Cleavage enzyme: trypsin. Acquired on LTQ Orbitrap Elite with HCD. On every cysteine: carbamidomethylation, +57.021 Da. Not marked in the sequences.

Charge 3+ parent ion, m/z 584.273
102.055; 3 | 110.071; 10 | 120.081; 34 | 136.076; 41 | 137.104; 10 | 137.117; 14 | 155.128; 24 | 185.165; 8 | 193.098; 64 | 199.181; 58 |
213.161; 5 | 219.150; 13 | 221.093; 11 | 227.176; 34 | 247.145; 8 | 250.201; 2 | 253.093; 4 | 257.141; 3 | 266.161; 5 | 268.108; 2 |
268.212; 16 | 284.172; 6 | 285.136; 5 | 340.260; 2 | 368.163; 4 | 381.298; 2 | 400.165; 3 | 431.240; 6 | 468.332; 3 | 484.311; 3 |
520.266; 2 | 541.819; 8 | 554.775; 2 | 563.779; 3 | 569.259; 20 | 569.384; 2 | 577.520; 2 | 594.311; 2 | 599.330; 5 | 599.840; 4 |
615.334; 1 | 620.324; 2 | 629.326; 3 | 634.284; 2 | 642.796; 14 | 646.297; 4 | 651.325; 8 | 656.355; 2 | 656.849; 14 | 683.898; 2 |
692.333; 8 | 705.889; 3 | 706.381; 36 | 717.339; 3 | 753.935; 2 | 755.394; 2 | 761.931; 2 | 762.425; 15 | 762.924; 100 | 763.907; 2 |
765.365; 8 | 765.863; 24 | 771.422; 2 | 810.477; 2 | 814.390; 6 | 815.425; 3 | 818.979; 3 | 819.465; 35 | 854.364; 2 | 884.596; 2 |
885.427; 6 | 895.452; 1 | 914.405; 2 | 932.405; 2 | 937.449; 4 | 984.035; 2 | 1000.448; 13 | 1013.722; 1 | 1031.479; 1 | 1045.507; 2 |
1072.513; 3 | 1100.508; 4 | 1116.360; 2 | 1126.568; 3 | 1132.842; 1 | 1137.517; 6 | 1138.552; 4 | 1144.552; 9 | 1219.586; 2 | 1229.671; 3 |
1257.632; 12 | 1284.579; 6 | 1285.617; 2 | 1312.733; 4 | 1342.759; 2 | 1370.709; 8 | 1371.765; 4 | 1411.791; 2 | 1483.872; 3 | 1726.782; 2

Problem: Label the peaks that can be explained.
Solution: 102.06: immonium E, 110.07: immonium H, 120.08: immonium F, 136.08: immonium Y, 137.12: y1-H2O, 155.13: y1, 193.10: a2, 221.09: b2, 266.16: y2-H2O, 284.17: y2, 368.16: b3, 400.17: int(FHD), 431.24: y3, 569.26: y9 2+, 594.31: y4, 642.80: y10 2+, 651.33: y5, 692.33: y11 2+, 765.86: y12 2+, 814.39: y6, 885.43: y7, 1000.45: y8, 1137.52: y9, 1284.58: y10

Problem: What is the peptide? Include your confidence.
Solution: GYFVFHDAYGYFEK(+8.01) (confidence 99%)

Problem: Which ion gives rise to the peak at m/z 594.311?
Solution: Assignment for m/z 594.311: y4, i.e. the last 4 residues (YFEK), charge 1+.